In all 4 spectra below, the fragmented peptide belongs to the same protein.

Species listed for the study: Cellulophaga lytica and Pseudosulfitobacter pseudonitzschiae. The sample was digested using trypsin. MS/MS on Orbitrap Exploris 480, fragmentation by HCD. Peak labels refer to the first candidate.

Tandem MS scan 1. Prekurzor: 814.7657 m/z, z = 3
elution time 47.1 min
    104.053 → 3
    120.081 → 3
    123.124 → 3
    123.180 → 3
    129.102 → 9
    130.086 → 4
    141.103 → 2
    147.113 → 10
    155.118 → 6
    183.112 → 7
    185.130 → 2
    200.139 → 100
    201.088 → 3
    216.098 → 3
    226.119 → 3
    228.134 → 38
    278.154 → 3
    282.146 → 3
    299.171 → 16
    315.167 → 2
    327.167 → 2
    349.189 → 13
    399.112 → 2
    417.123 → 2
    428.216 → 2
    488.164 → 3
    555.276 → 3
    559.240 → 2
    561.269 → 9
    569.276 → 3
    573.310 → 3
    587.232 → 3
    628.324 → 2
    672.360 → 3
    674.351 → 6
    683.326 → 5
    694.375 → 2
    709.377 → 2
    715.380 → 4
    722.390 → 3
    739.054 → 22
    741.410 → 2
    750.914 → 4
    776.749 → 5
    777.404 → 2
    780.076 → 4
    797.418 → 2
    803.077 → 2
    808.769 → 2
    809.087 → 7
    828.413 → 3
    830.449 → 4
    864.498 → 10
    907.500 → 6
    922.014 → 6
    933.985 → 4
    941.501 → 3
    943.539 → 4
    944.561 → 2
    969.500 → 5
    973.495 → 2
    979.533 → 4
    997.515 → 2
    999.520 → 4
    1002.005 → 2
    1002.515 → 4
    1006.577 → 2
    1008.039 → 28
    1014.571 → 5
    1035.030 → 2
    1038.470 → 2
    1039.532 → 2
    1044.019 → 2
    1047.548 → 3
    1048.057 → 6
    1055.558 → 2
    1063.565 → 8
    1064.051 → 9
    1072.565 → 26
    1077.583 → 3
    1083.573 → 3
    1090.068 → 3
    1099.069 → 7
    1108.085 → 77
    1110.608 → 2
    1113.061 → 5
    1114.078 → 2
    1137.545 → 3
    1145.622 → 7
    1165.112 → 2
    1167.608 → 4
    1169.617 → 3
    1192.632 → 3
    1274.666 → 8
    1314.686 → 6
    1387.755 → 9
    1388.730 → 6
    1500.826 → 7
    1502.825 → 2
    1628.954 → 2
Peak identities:
147.11	y1 +K
278.15	y2 +M
349.19	y3 +A
561.27	y5 +PD
674.35	y6 +L
830.45	y7 +R
943.54	y8 +L
1014.57	y9 +A
1145.62	y10 +M
573.31	y10 2+
1274.67	y11 +E
1387.76	y12 +L
694.38	y12 2+
1500.83	y13 +L
750.91	y13 2+
1628.95	y14 +K
864.50	y15 2+ +V
922.01	y16 2+ +D
979.53	y17 2+ +D
1008.04	y18 2+ +G
1072.57	y19 2+ +E
1108.09	y20 2+ +A
739.05	y20 3+
776.75	y21 3+ +I
228.13	b2 +NI
299.17	b3 +A
428.22	b4 +E
941.50	b17 2+
1047.55	b19 2+ +PD
129.10	y1-H2O
130.09	y1-NH3
999.52	y18-NH3 2+
1063.57	y19-H2O 2+
1064.05	y19-NH3 2+
1099.07	y20-H2O 2+
282.15	b3-NH3
200.14	a2
808.77	p-H2O 3+
809.09	p-NH3 3+
185.13	internal IA
201.09	internal AE
417.12	internal EGDD
104.05	imm. M
1048.06	b19 2+ 13C
Proposed peptides:
- NIAEGDDVKLLEMALRLPDAMK (confident)

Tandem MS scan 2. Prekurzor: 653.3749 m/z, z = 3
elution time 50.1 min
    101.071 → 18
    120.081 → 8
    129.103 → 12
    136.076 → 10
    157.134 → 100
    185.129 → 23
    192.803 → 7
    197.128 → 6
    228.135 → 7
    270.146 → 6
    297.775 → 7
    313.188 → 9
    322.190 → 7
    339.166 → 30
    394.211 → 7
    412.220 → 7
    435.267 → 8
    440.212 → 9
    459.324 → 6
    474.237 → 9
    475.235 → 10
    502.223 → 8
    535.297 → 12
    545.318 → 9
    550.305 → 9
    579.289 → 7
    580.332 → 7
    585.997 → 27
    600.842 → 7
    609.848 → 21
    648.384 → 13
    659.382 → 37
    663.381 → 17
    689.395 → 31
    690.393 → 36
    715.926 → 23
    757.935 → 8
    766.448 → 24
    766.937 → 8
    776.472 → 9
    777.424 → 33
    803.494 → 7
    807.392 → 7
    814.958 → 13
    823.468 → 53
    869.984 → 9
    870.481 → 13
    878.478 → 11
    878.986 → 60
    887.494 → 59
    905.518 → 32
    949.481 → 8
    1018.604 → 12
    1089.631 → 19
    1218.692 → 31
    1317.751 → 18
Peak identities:
322.19	y2 +FR
535.30	y4 +NV
648.38	y5 +I
777.42	y6 +E
905.52	y7 +K
1018.60	y8 +L
1089.63	y9 +A
545.32	y9 2+
1218.69	y10 +E
609.85	y10 2+
1317.75	y11 +V
659.38	y11 2+
715.93	y12 2+ +L
766.45	y13 2+ +T
823.47	y14 2+ +N
887.49	y15 2+ +Q
185.13	b2 +AI
313.19	b3 +Q
600.84	y10-H2O 2+
757.94	y13-NH3 2+
814.96	y14-NH3 2+
878.48	y15-H2O 2+
878.99	y15-NH3 2+
157.13	a2
228.14	internal IN
101.07	imm. Q
120.08	imm. F
Proposed peptides:
- AIQNTLVEALKEINVFR (confident)

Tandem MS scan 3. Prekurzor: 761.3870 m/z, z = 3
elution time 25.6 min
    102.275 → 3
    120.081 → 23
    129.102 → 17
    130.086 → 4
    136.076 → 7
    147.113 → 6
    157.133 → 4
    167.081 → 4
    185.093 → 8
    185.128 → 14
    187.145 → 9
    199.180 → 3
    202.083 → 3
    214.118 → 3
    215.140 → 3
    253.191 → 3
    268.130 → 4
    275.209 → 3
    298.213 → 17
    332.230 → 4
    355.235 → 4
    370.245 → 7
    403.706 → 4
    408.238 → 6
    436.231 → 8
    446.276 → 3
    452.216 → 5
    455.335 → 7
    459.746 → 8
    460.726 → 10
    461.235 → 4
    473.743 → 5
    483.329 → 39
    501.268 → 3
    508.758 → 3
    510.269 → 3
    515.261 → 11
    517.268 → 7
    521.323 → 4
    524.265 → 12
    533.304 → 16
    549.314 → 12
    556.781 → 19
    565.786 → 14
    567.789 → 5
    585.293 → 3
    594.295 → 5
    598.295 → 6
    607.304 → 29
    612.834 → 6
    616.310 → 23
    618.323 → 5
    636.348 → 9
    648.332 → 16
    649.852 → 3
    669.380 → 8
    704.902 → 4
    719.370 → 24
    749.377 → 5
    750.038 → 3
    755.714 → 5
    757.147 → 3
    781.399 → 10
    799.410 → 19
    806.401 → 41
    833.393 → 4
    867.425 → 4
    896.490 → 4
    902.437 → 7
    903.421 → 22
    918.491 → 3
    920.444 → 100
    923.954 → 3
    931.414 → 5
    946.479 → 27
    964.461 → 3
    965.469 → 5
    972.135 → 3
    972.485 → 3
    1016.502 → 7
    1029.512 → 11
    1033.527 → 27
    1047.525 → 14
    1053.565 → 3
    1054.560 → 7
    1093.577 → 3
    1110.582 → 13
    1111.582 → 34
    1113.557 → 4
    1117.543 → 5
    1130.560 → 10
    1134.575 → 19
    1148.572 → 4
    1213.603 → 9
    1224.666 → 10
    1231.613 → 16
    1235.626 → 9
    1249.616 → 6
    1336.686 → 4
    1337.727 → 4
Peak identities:
147.11	y1 +K
275.21	y2 +K
332.23	y3 +G
446.28	y4 +N
533.30	y5 +S
648.33	y6 +D
719.37	y7 +A
806.40	y8 +S
403.71	y8 2+
920.44	y9 +N
460.73	y9 2+
1033.53	y10 +I
517.27	y10 2+
1134.58	y11 +T
567.79	y11 2+
1235.63	y12 +T
618.32	y12 2+
1336.69	y13 +T
867.43	y16 2+ +SYF
923.95	y17 2+ +L
185.13	b2 +LA
436.23	b4 +NH
549.31	b5 +L
636.35	b6 +S
799.41	b7 +Y
946.48	b8 +F
473.74	b8 2+
1047.53	b9 +T
524.27	b9 2+
1148.57	b10 +T
1249.62	b11 +T
129.10	y1-H2O
130.09	y1-NH3
902.44	y9-H2O
903.42	y9-NH3
452.22	y9-NH3 2+
1016.50	y10-NH3
508.76	y10-NH3 2+
1117.54	y11-NH3
781.40	b7-H2O
1029.51	b9-H2O
515.26	b9-H2O 2+
1130.56	b10-H2O
565.79	b10-H2O 2+
1231.61	b11-H2O
616.31	b11-H2O 2+
157.13	a2
408.24	a4
521.32	a5
755.71	p-NH3 3+
187.15	internal TI-CO
202.08	internal NS
215.14	internal TI
120.08	imm. F
136.08	imm. Y
Proposed peptides:
- LANHLSYFTTTINSADSNGKK (confident)

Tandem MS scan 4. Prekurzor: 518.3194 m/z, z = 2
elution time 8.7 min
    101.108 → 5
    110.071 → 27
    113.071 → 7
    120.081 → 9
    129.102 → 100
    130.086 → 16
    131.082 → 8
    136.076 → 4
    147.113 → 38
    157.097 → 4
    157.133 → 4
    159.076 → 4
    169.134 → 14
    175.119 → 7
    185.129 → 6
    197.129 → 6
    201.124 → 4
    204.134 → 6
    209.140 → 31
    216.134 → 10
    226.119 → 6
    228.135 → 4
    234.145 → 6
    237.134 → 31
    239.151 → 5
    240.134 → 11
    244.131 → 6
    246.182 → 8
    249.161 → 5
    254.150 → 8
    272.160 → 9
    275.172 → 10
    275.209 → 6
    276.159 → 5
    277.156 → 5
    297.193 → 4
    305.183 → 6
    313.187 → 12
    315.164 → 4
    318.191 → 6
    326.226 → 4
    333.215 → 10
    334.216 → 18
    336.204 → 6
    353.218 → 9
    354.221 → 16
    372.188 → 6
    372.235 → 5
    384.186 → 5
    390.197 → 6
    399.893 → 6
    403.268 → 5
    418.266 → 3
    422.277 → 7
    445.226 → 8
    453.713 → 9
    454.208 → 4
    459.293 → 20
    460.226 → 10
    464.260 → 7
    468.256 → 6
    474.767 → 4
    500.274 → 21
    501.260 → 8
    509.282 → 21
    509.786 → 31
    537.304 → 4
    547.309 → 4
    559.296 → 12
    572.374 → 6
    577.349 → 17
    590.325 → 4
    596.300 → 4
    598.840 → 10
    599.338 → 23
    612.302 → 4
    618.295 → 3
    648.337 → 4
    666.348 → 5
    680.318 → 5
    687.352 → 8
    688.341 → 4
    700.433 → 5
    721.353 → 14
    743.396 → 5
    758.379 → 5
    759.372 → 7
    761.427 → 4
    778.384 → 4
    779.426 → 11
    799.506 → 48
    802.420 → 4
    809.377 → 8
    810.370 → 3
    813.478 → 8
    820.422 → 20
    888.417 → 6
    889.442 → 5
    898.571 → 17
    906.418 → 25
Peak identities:
147.11	y1 +K
275.21	y2 +K
459.29	y4 +PS
572.37	y5 +L
700.43	y6 +Q
799.51	y7 +V
898.57	y8 +V
237.13	b2 +HV
336.20	b3 +V
464.26	b4 +Q
577.35	b5 +L
761.43	b7 +PS
129.10	y1-H2O
130.09	y1-NH3
318.19	b3-H2O
209.14	a2
313.19	internal PSK
101.11	imm. K
110.07	imm. H
Proposed peptides:
- HVVQLPSKK (confident)

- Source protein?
  YicC-like domain-containing protein (Celly_1660, F0RAS8, Cellulophaga lytica).

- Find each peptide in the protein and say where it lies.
  HVVQLPSKK (11-19), NIAEGDDVKLLEMALRLPDAMK (93-114), AIQNTLVEALKEINVFR (127-143), LANHLSYFTTTINSADSNGKK (219-239).

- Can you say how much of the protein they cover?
  Out of 285 residues, 69; that is 24%.